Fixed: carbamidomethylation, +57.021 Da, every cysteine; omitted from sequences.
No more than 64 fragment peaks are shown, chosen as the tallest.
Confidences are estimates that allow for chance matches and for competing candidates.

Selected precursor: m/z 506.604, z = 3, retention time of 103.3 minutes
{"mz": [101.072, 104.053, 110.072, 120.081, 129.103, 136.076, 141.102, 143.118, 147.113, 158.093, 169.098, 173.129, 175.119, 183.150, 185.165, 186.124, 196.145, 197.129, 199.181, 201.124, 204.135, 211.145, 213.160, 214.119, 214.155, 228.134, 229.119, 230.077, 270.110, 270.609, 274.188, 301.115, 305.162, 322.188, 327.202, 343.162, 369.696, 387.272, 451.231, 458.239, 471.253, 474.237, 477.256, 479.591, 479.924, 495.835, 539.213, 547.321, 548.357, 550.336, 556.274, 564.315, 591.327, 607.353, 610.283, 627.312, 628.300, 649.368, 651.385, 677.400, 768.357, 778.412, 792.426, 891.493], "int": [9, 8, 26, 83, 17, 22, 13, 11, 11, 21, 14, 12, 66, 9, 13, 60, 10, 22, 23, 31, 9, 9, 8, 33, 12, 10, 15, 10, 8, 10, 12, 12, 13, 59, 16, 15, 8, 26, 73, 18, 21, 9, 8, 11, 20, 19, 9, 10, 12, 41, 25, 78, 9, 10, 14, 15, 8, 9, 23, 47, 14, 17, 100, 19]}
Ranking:
- NVLNDAVDLLEFR (confident)
Molecular formula: C67H108N18O22
Matched intensity: 59%
Bond coverage: 10 of 12
Protein: Intraflagellar transport protein 80 homolog (IFT80, Q9P2H3)
Neutral mass: 1516.790 Da
Residues the ladder does not order: N1-V2, N4-D5
Assignments: 175.119 [y(1) +R]; 322.188 [y(2) +F]; 451.231 [y(3) +E]; 564.315 [y(4) +L]; 677.400 [y(5) +L]; 792.426 [y(6) +D]; 891.493 [y(7) +V]; 214.119 [b(2) +NV]; 327.202 [b(3) +L]; 556.274 [b(5) +ND]; 627.312 [b(6) +A]; 158.093 [y(1)-NH3]; 305.162 [y(2)-NH3]; 610.283 [b(6)-NH3]; 186.124 [a(2)]; 185.165 [internal-VL-CO]; 201.124 [internal-DL-CO]; 213.160 [internal-VL]; 228.134 [internal-LN]; 229.119 [internal-DL]; 230.077 [internal-ND]; 301.115 [internal-NDA]; 343.162 [internal-LND]; 120.081 [imm(F)]

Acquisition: organism=Homo sapiens. Digestion enzyme: trypsin. Spectra were acquired by HCD fragmentation.